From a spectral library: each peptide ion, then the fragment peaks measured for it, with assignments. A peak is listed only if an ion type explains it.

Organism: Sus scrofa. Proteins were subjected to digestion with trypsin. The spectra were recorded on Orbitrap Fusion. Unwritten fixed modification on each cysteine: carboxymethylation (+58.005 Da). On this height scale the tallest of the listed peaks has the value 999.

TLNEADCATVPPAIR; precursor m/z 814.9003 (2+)
175.118	47	y1
187.144	104	a2
215.139	57	b2
458.223	58	b4
553.347	999	y5
652.412	118	y6
753.464	187	y7
824.500	124	y8
985.511	167	y9
1100.543	292	y10
1171.573	225	y11
1300.611	75	y12
Confidence in the match: very high, 99%

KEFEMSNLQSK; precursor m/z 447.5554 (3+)
120.081	805	Imm-F
129.102	549	y1-H2O
130.086	244	y1-NH3
147.113	355	y1
234.145	607	y2
240.134	190	b2-H2O
258.145	305	b2
315.167	138	SNL internal
344.194	340	y3-H2O
345.177	401	y3-NH3
362.203	293	y3
387.200	158	b3-H2O
405.212	260	b3
475.287	493	y4
516.245	253	b4-H2O
534.255	999	b4
572.300	226	y5-NH3
589.329	646	y5
659.337	385	y6-NH3
665.301	265	b5
676.362	784	y6
Confidence in the match: very high, 99%